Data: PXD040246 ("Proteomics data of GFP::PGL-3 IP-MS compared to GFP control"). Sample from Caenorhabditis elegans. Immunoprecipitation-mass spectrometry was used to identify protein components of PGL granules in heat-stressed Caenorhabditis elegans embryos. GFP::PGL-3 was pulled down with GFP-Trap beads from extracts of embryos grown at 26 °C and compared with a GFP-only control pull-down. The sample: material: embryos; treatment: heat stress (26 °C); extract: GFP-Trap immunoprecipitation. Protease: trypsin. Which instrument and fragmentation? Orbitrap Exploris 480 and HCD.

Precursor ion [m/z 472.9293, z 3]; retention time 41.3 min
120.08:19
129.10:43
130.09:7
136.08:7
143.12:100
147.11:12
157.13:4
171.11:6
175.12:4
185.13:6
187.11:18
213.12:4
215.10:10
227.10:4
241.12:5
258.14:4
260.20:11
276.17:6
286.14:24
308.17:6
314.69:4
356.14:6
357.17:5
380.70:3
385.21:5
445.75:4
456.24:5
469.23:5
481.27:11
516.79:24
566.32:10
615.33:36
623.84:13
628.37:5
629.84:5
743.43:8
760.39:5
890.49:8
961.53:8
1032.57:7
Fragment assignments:
147.11  y1 +K
260.20  y2 +L
615.33  y5 +PEE
308.17  y5++
743.43  y6 +K
890.49  y7 +F
445.75  y7++
961.53  y8 +A
481.27  y8++
1032.57  y9 +A
516.79  y9++
566.32  y10++ +V
623.84  y11++ +D
171.11  b1 +(+57.02)-L
286.14  b2 +D
385.21  b3 +V
456.24  b4 +A
129.10  y1-H2O
130.09  y1-NH3
143.12  a1
258.14  a2
187.11  internal DV-CO
215.10  internal DV
227.10  internal PE
276.17  internal FK
356.14  internal PEE
357.17  internal DVAA
469.23  internal PEEL
120.08  immonium F
Match: (+57.02)-LDVAAFKPEELK [0.80] / LD(+57.02)VAAFKPEELK [0.05] / none of these [0.15]
From protein: Stress-induced protein 1 (sip-1, Q20363)
Location: 57-68